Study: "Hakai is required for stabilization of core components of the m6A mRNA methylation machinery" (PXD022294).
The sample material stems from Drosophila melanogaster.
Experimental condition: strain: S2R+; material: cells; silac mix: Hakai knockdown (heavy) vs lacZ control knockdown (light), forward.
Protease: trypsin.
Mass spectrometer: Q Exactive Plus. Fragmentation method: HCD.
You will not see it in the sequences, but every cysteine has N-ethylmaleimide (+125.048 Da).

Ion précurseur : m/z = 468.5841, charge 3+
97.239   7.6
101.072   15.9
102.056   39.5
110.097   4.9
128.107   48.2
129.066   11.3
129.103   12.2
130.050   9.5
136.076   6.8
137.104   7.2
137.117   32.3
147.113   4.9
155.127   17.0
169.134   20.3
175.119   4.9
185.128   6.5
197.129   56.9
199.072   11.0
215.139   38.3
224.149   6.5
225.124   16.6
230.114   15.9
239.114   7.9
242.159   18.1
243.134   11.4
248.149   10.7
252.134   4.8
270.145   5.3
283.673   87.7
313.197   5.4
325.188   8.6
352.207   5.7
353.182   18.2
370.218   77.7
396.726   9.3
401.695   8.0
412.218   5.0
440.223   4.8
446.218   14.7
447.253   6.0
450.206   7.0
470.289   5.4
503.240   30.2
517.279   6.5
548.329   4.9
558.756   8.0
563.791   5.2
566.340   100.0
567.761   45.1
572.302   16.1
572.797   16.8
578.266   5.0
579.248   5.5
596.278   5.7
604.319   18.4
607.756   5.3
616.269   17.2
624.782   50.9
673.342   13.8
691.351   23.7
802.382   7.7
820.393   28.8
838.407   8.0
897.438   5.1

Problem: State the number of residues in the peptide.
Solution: It has 13 residues.

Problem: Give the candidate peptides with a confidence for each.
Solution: EIQK[Label:13C(6)15N(2)]DSEPVGASK[Label:13C(6)15N(2)], probability 99%

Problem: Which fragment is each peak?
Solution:
101.072 Imm-Q
102.056 a1
129.066 internal GA
137.117 y1-H2O
155.127 y1
169.134 internal PV-CO
197.129 internal PV
215.139 a2
224.149 y2-H2O
225.124 b2-H2O
242.159 y2
243.134 b2
283.673 y6++
313.197 y3
325.188 internal PVGA
352.207 y4-H2O
353.182 b3-H2O
370.218 y4
412.218 internal PVGAS
440.223 y9-H2O++
517.279 y10++
548.329 y6-H2O
566.340 y6
572.302 y11-H2O++
604.319 b5-H2O
691.351 b6-H2O
820.393 b7-H2O
838.407 b7
897.438 y9

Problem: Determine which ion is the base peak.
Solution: Ion y6 is the peak at m/z 566.340: the last 6 residues (PVGASK), charge 1+.

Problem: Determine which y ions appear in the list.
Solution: y1, y2, y3, y4, y6, y9 and y10.

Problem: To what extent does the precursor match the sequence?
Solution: The error is +2.1 ppm relative to the theoretical m/z of 468.5831.